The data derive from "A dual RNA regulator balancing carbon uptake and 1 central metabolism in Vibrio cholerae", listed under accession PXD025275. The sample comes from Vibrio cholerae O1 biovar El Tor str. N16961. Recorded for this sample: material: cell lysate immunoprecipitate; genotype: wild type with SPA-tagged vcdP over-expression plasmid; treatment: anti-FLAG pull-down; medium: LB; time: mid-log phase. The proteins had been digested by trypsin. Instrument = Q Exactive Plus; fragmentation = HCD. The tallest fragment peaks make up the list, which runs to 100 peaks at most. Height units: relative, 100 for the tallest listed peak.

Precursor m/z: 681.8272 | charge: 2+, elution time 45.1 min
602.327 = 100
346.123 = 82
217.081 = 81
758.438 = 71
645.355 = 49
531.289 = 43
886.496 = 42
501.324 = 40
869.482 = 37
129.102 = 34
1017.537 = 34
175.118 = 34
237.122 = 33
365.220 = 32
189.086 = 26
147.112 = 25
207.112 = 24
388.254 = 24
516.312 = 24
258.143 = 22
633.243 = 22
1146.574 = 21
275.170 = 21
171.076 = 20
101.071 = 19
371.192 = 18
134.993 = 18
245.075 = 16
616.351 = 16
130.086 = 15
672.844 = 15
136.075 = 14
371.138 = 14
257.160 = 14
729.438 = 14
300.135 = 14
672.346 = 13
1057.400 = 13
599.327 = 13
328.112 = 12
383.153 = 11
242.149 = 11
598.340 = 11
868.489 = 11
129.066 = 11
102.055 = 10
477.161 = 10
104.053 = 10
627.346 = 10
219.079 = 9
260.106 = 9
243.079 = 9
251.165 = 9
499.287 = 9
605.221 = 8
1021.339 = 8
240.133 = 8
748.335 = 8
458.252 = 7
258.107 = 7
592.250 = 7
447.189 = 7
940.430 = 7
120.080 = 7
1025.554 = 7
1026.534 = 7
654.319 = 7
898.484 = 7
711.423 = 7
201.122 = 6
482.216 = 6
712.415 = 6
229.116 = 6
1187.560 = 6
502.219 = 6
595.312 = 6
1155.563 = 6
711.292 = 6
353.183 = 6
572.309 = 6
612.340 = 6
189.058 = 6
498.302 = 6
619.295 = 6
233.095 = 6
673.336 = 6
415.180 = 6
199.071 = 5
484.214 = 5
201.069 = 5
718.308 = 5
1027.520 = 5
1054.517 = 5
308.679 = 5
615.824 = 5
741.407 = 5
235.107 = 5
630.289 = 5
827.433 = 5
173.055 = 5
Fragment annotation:
101.071: imm Q
102.055: imm E
104.053: imm M
129.102: y(1)-18
130.086: y(1)-17
147.112: y(1)
189.086: a(2)
199.071: b(2)-18
217.081: b(2)
242.149: internal QL
245.075: internal DE
257.160: y(2)-18
258.107: internal EQ
258.143: y(2)-17
260.106: internal MQ
275.170: y(2)
328.112: b(3)-18
346.123: b(3)
353.183: internal QLE-18
371.192: internal QLE
388.254: y(3)
477.161: b(4)
498.302: y(4)-18
499.287: y(4)-17
516.312: y(4)
605.221: b(5)
627.346: y(5)-18
645.355: y(5)
718.308: b(6)
741.407: y(6)-17
758.438: y(6)
868.489: y(7)-18
886.496: y(7)
1017.537: y(8)
1146.574: y(9)
Shortlist: {"TDEMQLEQIQK": "90%"}
Modifications: none
Molecular formula: C56H95N15O22S
Theoretical neutral mass: 1361.6497 Da
Precursor mass error: -7.2 ppm
Bond coverage: 9 of 10
From protein: Acetolactate synthase small subunit (VC_2482, Q9KP91)
Location: 52-62